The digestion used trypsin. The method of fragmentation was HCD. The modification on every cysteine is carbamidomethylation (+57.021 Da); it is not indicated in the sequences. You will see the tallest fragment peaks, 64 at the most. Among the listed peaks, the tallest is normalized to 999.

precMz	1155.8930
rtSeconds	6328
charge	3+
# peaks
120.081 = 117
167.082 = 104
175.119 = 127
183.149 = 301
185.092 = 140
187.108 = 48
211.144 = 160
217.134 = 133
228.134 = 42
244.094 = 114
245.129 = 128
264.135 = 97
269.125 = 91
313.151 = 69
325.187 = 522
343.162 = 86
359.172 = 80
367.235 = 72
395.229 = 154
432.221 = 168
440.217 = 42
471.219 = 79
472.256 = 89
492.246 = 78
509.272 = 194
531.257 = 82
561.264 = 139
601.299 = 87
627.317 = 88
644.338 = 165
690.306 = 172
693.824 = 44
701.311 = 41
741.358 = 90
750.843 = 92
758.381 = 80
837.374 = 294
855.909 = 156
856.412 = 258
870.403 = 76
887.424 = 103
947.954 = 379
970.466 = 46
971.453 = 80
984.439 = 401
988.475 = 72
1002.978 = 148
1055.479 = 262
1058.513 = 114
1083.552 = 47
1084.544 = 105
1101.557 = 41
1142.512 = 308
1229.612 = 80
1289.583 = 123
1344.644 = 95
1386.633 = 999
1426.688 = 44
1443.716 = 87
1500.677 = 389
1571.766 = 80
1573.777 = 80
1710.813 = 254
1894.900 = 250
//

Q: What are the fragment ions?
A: 175.119 [y(1) +R] | 432.221 [y(3) +QE] | 561.264 [y(4) +E] | 690.306 [y(5) +E] | 837.374 [y(6) +F] | 984.439 [y(7) +F] | 1055.479 [y(8) +A] | 1142.512 [y(9) +S] | 1289.583 [y(10) +F] | 1386.633 [y(11) +P] | 693.824 [y(11)(2+)] | 1500.677 [y(12) +N] | 750.843 [y(12)(2+)] | 1710.813 [y(14) +PI] | 855.909 [y(14)(2+)] | 1894.900 [y(16) +PS] | 947.954 [y(16)(2+)] | 531.257 [b(5)] | 644.338 [b(6) +L] | 758.381 [b(7) +N] | 887.424 [b(8) +E] | 988.475 [b(9) +T] | 1101.557 [b(10) +L] | 1229.612 [b(11) +Q] | 1344.644 [b(12) +D] | 1443.716 [b(13) +V] | 1571.766 [b(14) +Q] | 1002.978 [y(17)-H2O(2+)] | 269.125 [b(3)-H2O] | 627.317 [b(6)-NH3] | 741.358 [b(7)-NH3] | 870.403 [b(8)-NH3] | 970.466 [b(9)-H2O] | 971.453 [b(9)-NH3] | 1083.552 [b(10)-H2O] | 1426.688 [b(13)-NH3] | 167.082 [PS-H2O internal] | 183.149 [PI-CO internal] | 185.092 [PS internal] | 211.144 [PI internal] | 217.134 [PF-CO internal] | 228.134 [LN internal] | 244.094 [NE internal] | 245.129 [PF internal] | 313.151 [TNP internal] | 325.187 [VQP internal] | 343.162 [QDV internal] | 359.172 [NPF internal] | 395.229 [PSPI internal] | 440.217 [DVQP internal] | 471.219 [QDVQ internal] | 472.256 [NPFL internal] | 509.272 [PSPIN internal] | 601.299 [PFLNE internal] | 120.081 [imm F] | 856.412 [y(14)(2+) isotope]

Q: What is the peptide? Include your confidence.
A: ATNPFLNETLQDVQPSPINPFSAFFEEQER (0.99)